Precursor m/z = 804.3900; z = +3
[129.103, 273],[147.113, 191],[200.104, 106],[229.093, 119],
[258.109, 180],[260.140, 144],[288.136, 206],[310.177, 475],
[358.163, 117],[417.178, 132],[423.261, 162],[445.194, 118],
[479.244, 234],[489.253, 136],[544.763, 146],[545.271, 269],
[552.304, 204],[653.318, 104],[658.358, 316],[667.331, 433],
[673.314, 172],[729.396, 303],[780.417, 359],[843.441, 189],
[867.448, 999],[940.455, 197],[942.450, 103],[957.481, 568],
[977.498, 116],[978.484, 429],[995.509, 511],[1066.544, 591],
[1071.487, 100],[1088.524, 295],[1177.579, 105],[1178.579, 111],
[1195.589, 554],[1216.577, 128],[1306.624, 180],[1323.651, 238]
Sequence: KTWELANNMQEAQSIDEIYK (0.99)
PTMs: none
Molecular formula: C105H163N27O36S
Calculated mass: 2410.1475 Da
Bond coverage: 16 of 19
From protein: COP9 signalosome complex subunit 5 (COPS5, Q92905)
Protein positions: 11-30
Measured neutral mass: 2410.148 Da
Residues the ladder does not order: K1-E4
Peaks accounted for:
[129.103, 273] [y1-H2O],[147.113, 191] [y1],[200.104, 106] [b3-NH3²⁺],[229.093, 119] [NN internal],
[258.109, 180] [QE internal],[260.140, 144] [TW-CO internal],[288.136, 206] [TW internal],[310.177, 475] [y2],
[358.163, 117] [IDE internal],[417.178, 132] [TWE internal],[423.261, 162] [y3],[445.194, 118] [SIDE internal],
[479.244, 234] [b8²⁺],[489.253, 136] [y8-H2O²⁺],[544.763, 146] [b9²⁺],[545.271, 269] [b4],
[552.304, 204] [y4],[653.318, 104] [y11-H2O²⁺],[658.358, 316] [b5],[667.331, 433] [y5],
[673.314, 172] [b11²⁺],[729.396, 303] [b6],[780.417, 359] [y6],[843.441, 189] [b7],
[867.448, 999] [y7],[940.455, 197] [b8-NH3],[942.450, 103] [n/a],[957.481, 568] [b8],
[977.498, 116] [y8-H2O],[978.484, 429] [y8-NH3],[995.509, 511] [y8],[1066.544, 591] [y9],
[1071.487, 100] [b9-NH3],[1088.524, 295] [b9],[1177.579, 105] [y10-H2O],[1178.579, 111] [y10-H2O isotope],
[1195.589, 554] [y10],[1216.577, 128] [b10],[1306.624, 180] [y11-NH3],[1323.651, 238] [y11]

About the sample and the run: Species of origin: Homo sapiens. How were the ions fragmented? By HCD.